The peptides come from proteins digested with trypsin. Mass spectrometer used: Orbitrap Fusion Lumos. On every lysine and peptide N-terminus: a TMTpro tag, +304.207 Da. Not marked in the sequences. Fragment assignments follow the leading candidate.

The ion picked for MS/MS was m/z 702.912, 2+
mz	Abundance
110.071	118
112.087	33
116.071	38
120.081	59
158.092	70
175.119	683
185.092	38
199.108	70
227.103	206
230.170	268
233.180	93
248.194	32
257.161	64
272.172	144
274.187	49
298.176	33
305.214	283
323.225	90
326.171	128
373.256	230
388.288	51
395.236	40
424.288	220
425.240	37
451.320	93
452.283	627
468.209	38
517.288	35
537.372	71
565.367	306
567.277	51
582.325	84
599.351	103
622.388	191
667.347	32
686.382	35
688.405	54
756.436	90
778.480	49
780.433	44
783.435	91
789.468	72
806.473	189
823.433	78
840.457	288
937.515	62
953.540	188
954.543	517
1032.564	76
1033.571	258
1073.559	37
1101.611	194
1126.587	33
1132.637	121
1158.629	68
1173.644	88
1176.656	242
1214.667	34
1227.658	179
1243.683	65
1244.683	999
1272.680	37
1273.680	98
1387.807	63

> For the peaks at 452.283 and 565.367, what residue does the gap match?
The peaks are 113.084 apart, matching leucine or isoleucine (L/I) with residue mass 113.084.

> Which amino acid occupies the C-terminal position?
Residue: arginine (R).

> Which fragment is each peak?
175.119 = y1 +R, 274.187 = y2 +V, 373.256 = y3 +V, 599.351 = y5 +PE, 686.382 = y6 +S, 783.435 = y7 +P, 840.457 = y8 +G, 953.540 = y9 +I, 452.283 = b1 +F, 565.367 = b2 +I, 622.388 = b3 +G, 806.473 = b5 +PS, 1032.564 = b7 +PE, 158.092 = y1-NH3, 257.161 = y2-NH3, 582.325 = y5-NH3, 823.433 = y8-NH3, 424.288 = a1, 537.372 = a2, 778.480 = a5, 185.092 = int. PS, 199.108 = int. PE-CO, 227.103 = int. PE, 326.171 = int. PEV, 425.240 = int. PEVV, 112.087 = immonium R-NH3, 120.081 = immonium F, 305.214 = tag ion

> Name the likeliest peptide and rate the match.
FIGPSPEVVR (99%)